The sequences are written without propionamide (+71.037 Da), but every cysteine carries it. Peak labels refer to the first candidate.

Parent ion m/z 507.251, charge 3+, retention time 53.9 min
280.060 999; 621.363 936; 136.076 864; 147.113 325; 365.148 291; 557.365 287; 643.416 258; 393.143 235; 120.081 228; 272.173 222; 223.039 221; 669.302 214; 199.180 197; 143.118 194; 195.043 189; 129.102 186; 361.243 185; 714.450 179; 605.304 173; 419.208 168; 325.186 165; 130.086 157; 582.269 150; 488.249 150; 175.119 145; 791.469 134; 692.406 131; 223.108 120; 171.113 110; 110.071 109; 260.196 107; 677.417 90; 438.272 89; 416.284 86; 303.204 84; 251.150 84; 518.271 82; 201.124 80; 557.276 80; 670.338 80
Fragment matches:
m/z 175.119: y(1)
m/z 272.173: y(2)
m/z 419.208: y(3)
m/z 582.269: y(4)
m/z 669.302: y(5)
m/z 488.249: b(4)
m/z 518.271: y(4)-CH4SO
m/z 605.304: y(5)-CH4SO
m/z 325.186: internal-PNL
m/z 438.272: internal-PNLI
m/z 136.076: Y immonium
Peptide matches:
* YPNLISYSYM(ox)PR: 90%
Mods: oxidation on M10 | Formula: C70H102N16O20S | Explained intensity: 28% | Bond coverage: 6 of 11 | Source protein: Epoxide hydrolase 1 (EPHX1, A0A3Q1M9R4) | Protein positions: 472-483 | Protein's organism: Bos taurus | Order not fixed by the main ion series: Y1-L4, I5-Y7
Probably mixed in: LLIHQSLAGGIIGVK, charge 3, m/z 506.98; its peaks: y(1) 147.113, y(3) 303.204, y(4) 416.284, y(7) 643.416, b(6) 692.406, y(8) 714.450

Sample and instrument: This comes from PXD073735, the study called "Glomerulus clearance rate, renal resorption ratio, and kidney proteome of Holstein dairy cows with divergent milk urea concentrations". Organism: Bos taurus. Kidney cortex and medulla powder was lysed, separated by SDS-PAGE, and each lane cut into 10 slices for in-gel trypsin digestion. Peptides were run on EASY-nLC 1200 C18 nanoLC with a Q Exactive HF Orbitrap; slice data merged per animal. Recorded for this sample: strain: German Holstein; material: kidney cortex and medulla; medium: total mixed ration, 15% crude protein. The proteins had been digested by trypsin. The experiment used Q Exactive HF as its mass spectrometer.